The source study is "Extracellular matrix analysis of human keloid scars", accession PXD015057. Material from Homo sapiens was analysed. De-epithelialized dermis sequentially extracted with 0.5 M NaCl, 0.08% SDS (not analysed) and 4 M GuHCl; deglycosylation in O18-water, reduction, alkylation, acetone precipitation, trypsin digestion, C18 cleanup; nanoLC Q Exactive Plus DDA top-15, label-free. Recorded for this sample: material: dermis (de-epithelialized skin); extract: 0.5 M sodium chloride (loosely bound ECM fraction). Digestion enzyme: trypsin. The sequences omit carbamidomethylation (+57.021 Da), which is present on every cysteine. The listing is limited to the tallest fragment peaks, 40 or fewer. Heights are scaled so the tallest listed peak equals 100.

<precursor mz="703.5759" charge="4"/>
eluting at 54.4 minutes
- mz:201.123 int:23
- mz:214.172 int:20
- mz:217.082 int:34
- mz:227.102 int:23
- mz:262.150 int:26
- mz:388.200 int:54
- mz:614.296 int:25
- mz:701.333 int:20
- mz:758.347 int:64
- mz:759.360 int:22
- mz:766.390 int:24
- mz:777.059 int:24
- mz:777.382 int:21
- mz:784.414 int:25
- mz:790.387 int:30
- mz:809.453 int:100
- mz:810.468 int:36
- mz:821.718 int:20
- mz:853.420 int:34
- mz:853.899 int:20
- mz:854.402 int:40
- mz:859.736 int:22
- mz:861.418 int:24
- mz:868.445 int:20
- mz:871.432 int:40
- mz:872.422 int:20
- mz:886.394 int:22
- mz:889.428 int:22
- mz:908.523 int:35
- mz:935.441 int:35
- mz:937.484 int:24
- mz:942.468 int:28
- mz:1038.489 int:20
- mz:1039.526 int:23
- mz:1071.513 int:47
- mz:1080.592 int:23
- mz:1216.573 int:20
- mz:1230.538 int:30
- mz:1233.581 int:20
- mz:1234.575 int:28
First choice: KMGAPESGLAEYLFDKHTLGDSDNES [90%]
Precursor error: +1.4 ppm
Bonds covered: 10 of 25
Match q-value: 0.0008
Source protein: Ferritin heavy chain (FTH1, P02794)
Location: 158-183
Taxon: Homo sapiens
Measured neutral mass: 2810.274 Da
Order taken from the database: K1-A4, P5-E6, L13-D23, E25-S26
Annotation:
217.082	y2-H2O
227.102	PE internal
388.200	b4
614.296	b6
701.333	b7
758.347	b8
821.718	b23+++
853.420	b9-H2O
854.402	b9-NH3
859.736	b24+++
871.432	b9
942.468	b10
1071.513	b11
1216.573	b12-H2O
1234.575	b12